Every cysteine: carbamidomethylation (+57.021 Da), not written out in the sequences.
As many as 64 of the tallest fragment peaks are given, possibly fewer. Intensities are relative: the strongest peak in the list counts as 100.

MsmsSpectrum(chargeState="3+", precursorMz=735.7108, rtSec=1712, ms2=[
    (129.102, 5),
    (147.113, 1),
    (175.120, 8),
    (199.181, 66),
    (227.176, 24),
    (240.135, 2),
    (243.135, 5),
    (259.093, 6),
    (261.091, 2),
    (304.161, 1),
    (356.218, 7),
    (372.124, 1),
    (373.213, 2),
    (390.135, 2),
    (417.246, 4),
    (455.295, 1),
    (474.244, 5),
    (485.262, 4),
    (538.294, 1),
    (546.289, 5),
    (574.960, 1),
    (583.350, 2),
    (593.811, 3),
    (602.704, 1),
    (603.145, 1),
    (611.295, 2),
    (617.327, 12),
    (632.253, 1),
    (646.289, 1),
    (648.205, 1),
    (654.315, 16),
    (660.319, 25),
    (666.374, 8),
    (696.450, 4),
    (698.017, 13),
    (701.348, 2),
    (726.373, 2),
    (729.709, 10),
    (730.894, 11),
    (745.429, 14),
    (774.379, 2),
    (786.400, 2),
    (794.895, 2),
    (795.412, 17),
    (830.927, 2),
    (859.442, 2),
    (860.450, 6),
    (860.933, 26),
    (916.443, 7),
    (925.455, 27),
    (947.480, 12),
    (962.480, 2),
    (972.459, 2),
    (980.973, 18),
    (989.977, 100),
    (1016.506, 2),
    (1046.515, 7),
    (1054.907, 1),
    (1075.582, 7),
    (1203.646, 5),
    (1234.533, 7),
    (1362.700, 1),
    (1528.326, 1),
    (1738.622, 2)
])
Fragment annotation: 175.120 (y1); 304.161 (y2); 417.246 (y3); 546.289 (y4); 617.327 (y5); 745.429 (y6); 373.213 (y6 2+); 860.450 (y7); 947.480 (y8); 474.244 (y8 2+); 1075.582 (y9); 538.294 (y9 2+); 1203.646 (y10); 666.374 (y11 2+); 730.894 (y12 2+); 795.412 (y13 2+); 860.933 (y14 2+); 925.455 (y15 2+); 989.977 (y16 2+); 660.319 (y16 3+); 1046.515 (y17 2+); 698.017 (y17 3+); 227.176 (b2); 356.218 (b3); 485.262 (b4); 794.895 (b13 2+); 593.811 (y10-NH3 2+); 916.443 (y15-H2O 2+); 980.973 (y16-H2O 2+); 199.181 (a2); 729.709 (parent-H2O 3+); 243.135 (internal IE); 259.093 (internal EE); 261.091 (internal EM); 372.124 (internal EEM-H2O); 390.135 (internal EEM)
Top hit: LIEEMEEKQKSDKAELER
Probability: 0.99
Close rivals: -
PTMs: none
Molecular formula: C92H157N25O35S
Precursor error: +5.0 ppm
Explained intensity: 87%
Precursor neutral mass: 2204.111 Da
Stretches of unproven order: none

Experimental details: The analysed material came from Homo sapiens. Proteolysis: trypsin. Fragmentation mode: HCD.